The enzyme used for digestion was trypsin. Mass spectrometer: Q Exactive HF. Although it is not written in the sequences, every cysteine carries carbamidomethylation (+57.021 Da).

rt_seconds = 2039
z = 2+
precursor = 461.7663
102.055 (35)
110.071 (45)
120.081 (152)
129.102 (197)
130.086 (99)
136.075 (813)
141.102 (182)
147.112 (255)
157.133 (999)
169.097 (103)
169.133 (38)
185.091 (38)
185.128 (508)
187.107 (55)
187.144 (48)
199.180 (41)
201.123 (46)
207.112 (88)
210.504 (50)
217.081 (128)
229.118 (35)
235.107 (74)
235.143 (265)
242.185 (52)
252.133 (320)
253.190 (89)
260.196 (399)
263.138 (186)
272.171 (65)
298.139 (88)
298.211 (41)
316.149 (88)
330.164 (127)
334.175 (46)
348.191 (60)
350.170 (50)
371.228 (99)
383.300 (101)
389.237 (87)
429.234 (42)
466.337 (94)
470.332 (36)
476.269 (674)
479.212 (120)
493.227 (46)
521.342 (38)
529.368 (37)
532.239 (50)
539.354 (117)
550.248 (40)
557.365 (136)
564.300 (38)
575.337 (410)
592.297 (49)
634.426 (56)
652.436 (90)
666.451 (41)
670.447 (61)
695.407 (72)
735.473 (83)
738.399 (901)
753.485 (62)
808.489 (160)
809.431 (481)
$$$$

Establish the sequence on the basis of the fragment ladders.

The precursor at m/z 461.7663, charge 2+, has a neutral mass of 921.518 Da.

The y-ion series, read from the C-terminus, with a start of 19.018 (water plus a proton):
y1 147.112: +128.094 = K
y2 260.196: +113.084 = L/I
y3 389.237: +129.041 = E
y4 476.269: +87.032 = S
y5 575.337: +99.068 = V
y6 738.399: +163.062 = Y
y7 809.431: +71.032 = A
From the last y ion to the whole peptide (MH+): 113.09 = L/I

From the N-terminus, the b series, with one proton (1.007) as its origin:
b2 185.128: +184.121 = a mass that would fit A + L/I
b3 348.191: +163.063 = Y

matched_peptide = LAYVSELK; calculated_mass = 921.517 Da. Note that the steps do not separate L from I.

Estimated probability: 99%
Fragment ions: [(102.055, "immonium E"), (129.102, "y1-H2O+"), (130.086, "y1-NH3+"), (136.075, "immonium Y"), (147.112, "y1+"), (157.133, "a2+"), (169.097, "VS-H2O internal"), (185.128, "b2+"), (187.107, "VS internal"), (207.112, "AY-CO internal"), (217.081, "SE internal"), (235.107, "AY internal"), (235.143, "YV-CO internal"), (242.185, "y2-H2O+"), (260.196, "y2+"), (263.138, "YV internal"), (298.139, "VSE-H2O internal"), (316.149, "VSE internal"), (330.164, "SEL internal"), (334.175, "AYV internal"), (348.191, "b3+"), (350.170, "YVS internal"), (371.228, "y3-H2O+"), (389.237, "y3+"), (429.234, "VSEL internal"), (476.269, "y4+"), (479.212, "YVSE internal"), (575.337, "y5+"), (738.399, "y6+"), (809.431, "y7+")]